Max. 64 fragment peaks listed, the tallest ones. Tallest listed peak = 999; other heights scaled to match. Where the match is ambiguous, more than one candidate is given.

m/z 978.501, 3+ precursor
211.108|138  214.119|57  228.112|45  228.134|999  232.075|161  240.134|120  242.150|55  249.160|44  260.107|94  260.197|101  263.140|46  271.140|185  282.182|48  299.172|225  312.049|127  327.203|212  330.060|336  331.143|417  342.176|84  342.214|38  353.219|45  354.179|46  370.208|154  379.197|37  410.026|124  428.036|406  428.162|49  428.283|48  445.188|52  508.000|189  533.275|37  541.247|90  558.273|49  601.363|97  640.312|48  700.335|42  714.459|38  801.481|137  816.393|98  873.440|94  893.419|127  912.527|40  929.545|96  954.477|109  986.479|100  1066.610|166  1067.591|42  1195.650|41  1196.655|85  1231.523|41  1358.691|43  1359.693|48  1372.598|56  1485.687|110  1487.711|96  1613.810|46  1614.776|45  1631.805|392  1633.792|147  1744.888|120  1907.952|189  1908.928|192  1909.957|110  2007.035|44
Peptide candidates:
1. LNVC(+57.02)AVAAQVYIGSEYEHQSINNIIK, 0.99
Elemental formula: C129H205N35O41S | Monoisotopic mass: 2932.4753 Da | Matched intensity: 62% | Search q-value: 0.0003 | Taxon: Klebsiella pneumoniae | Measured neutral mass: 2932.481 Da
Peak annotations: 211.108 -> b2-NH3, 214.119 -> int(NV), 228.134 -> b2, 232.075 -> int(C(+57.02)A), 242.150 -> int(AVA), 260.107 -> int(VC(+57.02)), 260.197 -> y2, 263.140 -> int(VY), 271.140 -> int(AAQ), 299.172 -> int(AQV), 327.203 -> b3, 331.143 -> int(VC(+57.02)A), 342.176 -> int(INN), 370.208 -> int(VAAQ), 445.188 -> int(NVC(+57.02)A), 541.247 -> b5-NH3, 558.273 -> b5, 601.363 -> y5, 640.312 -> b6-NH3, 714.459 -> y6, 801.481 -> y7, 816.393 -> y14++, 912.527 -> y8-NH3, 929.545 -> y8, 954.477 -> y16++, 1066.610 -> y9, 1195.650 -> y10, 1358.691 -> y11, 1359.693 -> b13, 1613.810 -> y14-H2O, 1614.776 -> y14-NH3, 1631.805 -> y14, 1744.888 -> y15, 1907.952 -> y16, 2007.035 -> y17

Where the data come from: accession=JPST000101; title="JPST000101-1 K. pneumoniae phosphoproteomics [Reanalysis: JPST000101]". This one is from Klebsiella pneumoniae. Digested with trypsin. The peptides were measured on TripleTOF 5600.